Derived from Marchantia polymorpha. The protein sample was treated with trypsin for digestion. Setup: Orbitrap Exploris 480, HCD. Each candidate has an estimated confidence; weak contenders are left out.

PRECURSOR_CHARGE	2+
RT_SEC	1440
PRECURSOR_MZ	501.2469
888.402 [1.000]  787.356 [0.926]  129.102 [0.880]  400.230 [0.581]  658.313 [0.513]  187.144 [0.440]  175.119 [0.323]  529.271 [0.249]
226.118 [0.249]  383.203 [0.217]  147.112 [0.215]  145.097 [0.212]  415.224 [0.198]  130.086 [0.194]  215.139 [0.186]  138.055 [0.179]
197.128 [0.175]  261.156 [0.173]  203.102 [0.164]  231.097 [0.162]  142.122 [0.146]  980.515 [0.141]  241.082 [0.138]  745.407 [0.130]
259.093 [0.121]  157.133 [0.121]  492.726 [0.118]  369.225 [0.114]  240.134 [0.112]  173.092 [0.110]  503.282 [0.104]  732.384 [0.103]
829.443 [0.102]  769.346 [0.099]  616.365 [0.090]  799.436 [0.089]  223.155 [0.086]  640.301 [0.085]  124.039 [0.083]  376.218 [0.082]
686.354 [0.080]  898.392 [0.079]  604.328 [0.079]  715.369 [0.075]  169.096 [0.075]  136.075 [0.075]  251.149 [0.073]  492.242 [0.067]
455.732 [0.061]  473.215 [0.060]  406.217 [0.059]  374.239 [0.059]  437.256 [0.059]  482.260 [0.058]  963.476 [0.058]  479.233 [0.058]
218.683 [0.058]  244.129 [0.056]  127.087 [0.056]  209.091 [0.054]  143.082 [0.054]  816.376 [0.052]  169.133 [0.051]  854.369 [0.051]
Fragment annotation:
- y1 +R, 175.119
- y3 +PQ, 400.230
- y4 +E, 529.271
- y5 +E, 658.313
- y6 +E, 787.356
- y7 +T, 888.402
- b2 +IT, 215.139
- y3-NH3, 383.203
- y5-H2O, 640.301
- y6-H2O, 769.346
- b2-H2O, 197.128
- a2, 187.144
- p-H2O++, 492.242
- internal-TE-CO, 203.102
- internal-PQ, 226.118
- internal-TE, 231.097
- internal-EE-H2O, 241.082
- internal-EE, 259.093
Candidate peptides:
1. ITEEEPQR 99%
Precursor mass error: -3.3 ppm
Intensity explained: 52%
Backbone bonds with an ion: 6 of 7
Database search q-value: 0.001
From protein: RING-type domain-containing protein (AXG93_854s1030, A0A176VDY2)
Protein positions: 501-508
Protein's organism: Marchantia polymorpha